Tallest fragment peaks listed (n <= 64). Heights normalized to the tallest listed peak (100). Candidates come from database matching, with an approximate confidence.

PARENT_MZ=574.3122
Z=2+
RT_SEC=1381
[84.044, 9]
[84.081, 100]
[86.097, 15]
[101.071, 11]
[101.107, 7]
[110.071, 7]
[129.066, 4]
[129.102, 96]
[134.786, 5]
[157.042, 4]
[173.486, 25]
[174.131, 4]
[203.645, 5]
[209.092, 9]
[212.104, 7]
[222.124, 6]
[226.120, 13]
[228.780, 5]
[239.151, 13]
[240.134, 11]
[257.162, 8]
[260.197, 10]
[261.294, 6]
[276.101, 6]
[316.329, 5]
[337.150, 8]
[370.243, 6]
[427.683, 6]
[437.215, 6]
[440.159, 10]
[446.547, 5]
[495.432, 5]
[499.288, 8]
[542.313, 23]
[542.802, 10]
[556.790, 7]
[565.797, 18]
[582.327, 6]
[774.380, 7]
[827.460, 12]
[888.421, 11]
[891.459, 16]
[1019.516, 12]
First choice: KQLEM[+15.9949]QNKL
Est. probability: 99%
Mods: oxidation on M5
Error: +2.7 ppm
Explained peaks: Imm-K-NH3 = 84.08 | p-CH4SO 2+ = 542.31 | p-NH3 2+ = 565.80 | y7 = 891.46 | Imm-L/I = 86.10 | b2-H2O = 239.15 | y7-CH4SO = 827.46 | y8 = 1019.52 | b2-NH3 = 240.13 | Imm-Q = 101.07 | b7 = 888.42 | y2 = 260.20 | Imm-E-H2O = 84.04 | b2 = 257.16 | b4 = 499.29 | a1 = 101.11 | b6 = 774.38 | b5-CH4SO = 582.33 | b3 = 370.24

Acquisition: The origin of the sample is Homo sapiens. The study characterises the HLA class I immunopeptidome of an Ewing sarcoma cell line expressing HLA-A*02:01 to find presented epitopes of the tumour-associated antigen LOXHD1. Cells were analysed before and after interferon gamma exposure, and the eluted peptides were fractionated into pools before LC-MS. Sample details: run type: fraction series; strain: SK-N-MC expressing HLA-A*02:01; material: cells; health: Ewing sarcoma; treatment: interferon gamma; dose: 100 IU/mL; time: 24 h; extract: HLA class I peptides (bb7.2 immunoprecipitation); fraction: 4. The peptides went into the measurement without being digested by a protease. The spectra come from Orbitrap Fusion, and fragmentation was by HCD.